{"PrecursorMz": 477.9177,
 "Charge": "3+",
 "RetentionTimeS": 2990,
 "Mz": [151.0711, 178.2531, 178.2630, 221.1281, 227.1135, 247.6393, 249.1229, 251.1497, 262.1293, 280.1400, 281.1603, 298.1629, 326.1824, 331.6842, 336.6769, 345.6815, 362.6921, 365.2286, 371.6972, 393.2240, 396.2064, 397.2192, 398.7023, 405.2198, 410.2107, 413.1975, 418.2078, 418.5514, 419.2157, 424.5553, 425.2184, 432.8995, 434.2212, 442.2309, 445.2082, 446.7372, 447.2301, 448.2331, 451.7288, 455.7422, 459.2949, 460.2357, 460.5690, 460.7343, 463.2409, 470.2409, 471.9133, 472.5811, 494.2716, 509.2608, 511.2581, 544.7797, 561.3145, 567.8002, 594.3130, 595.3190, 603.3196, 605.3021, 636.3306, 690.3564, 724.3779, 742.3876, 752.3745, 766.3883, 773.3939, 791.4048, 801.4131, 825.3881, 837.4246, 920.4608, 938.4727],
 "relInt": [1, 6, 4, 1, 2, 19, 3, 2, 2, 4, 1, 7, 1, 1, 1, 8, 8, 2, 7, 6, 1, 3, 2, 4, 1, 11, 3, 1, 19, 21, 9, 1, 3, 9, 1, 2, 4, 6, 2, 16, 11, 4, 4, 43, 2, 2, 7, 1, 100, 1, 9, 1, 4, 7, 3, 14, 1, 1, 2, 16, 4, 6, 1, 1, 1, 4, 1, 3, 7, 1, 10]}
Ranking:
  HNIEPVTFPHQI [90%]
PTMs: none | Monoisotopic mass: 1430.7306 Da | Precursor mass error: +0.4 ppm | Source protein: Transcription initiation factor TFIID subunit 3 (TAF3, Q5VWG9) | Residues: 85-96 | Organism: Homo sapiens | Observed mass: 1430.731 Da | Order not fixed by the main ion series: H1-V6, H10-I12
Fragment ions: y3 +HQI = 397.22; y4 +P = 494.27; y4++ = 247.64; y6 +TF = 742.39; y6++ = 371.70; b6 = 690.36; b6++ = 345.68; b7 +T = 791.40; b7++ = 396.21; b8 +F = 938.47; y6-H2O = 724.38; y6-H2O++ = 362.69; b6-H2O++ = 336.68; b7-H2O = 773.39; b8-H2O = 920.46; b8-H2O++ = 460.73; b9-H2O++ = 509.26; precursor-H2O+++ = 471.91; internal TF-CO = 221.13; internal TF = 249.12
Probable co-eluting peptide: AAHLPAEFTPAVHA, charge 3, m/z 477.92; its peaks: y2 = 227.11; b3 = 280.14; y3 = 326.18; b4 = 393.22; b6 = 561.31; y6 = 595.32; b8 = 837.42

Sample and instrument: The sample was taken from Homo sapiens. Experimental condition: material: brain tumor tissue; clinical group: medulloblastoma; extract: HLA class I immunoprecipitation (W6/32). No protease was used to prepare these peptides. Recorded with CID fragmentation (instrument: Orbitrap Fusion Lumos).